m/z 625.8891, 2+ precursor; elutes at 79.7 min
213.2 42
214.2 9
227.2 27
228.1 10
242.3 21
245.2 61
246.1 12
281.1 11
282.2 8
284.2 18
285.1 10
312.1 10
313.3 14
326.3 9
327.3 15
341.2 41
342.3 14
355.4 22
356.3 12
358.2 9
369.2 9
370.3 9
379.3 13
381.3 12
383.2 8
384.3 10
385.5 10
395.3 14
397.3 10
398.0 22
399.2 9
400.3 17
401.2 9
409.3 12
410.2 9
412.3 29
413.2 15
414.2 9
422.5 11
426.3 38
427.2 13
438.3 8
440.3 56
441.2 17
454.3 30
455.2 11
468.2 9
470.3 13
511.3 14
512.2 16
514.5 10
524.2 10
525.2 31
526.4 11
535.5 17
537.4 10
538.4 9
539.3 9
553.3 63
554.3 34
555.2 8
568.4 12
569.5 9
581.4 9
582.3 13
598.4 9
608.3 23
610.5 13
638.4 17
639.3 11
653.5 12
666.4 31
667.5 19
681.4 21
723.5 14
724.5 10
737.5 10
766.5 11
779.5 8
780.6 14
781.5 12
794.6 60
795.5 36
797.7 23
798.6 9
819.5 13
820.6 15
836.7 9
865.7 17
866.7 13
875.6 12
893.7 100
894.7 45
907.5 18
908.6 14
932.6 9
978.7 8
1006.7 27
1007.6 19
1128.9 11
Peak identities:
- b2+, 213.2
- y2-H2O+, 227.2
- y2+, 245.2
- b3+, 284.2
- a4+, 313.3
- b4+, 341.2
- y3+, 358.2
- a5+, 426.3
- b5+, 454.3
- b5+ 13C, 455.2
- y5+, 514.5
- b8+, 737.5
- b9+, 794.6
- b9+ 13C, 795.5
- y8+, 797.7
- y8+ 13C, 798.6
- b10-H2O+, 875.6
- b10+, 893.7
- b10+ 13C, 894.7
- b11+, 1006.7
- b11+ 13C, 1007.6
Leading candidate: LVAGLPEGGVLLL
Estimated confidence: 99%
PTMs: none
Cleavages seen: 8 of 12
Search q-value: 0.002
Order taken from the database: L1-V2, P6-G8

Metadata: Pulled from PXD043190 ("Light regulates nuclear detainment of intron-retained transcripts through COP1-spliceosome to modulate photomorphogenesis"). The analysed material came from Arabidopsis thaliana. Experimental condition: genotype: DCS4 overexpression (Flag tag); treatment: immunoprecipitation bait DCS4 (Flag tag). Digestion enzyme: trypsin. Instrument: Orbitrap Fusion, HCD. Fragment tolerance: 0.5 m/z.